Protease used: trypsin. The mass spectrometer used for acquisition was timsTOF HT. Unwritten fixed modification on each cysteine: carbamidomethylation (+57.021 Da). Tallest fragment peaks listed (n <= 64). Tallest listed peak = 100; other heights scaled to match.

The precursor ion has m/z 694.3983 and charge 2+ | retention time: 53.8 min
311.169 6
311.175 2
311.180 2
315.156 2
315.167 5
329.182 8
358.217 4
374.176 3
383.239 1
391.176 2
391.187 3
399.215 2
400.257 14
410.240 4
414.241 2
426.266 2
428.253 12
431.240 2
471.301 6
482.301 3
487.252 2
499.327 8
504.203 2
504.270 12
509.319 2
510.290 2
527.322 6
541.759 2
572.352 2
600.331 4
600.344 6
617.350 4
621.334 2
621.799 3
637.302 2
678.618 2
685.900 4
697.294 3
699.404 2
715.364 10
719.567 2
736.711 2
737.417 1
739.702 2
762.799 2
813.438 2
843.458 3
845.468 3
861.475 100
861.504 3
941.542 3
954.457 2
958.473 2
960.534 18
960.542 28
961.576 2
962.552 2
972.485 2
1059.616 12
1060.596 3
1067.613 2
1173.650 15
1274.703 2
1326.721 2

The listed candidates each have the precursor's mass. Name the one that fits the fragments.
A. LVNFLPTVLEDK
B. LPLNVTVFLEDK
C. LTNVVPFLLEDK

C, peptide LTNVVPFLLEDK.

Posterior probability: 99%
Ions assigned: 311.17 b3-H2O, 315.17 int TNV, 329.18 b3, 391.19 y3, 400.26 a4, 410.24 b4-H2O, 428.25 b4, 431.24 y7²⁺, 471.30 int PFLL, 499.33 a5, 504.27 y4, 510.29 b5-NH3, 527.32 b5, 600.33 y5-NH3, 600.34 int PFLLE, 617.35 y5, 715.36 int PFLLED, 843.46 y7-H2O, 861.48 y7, 960.54 y8, 1059.62 y9, 1173.65 y10, 1274.70 y11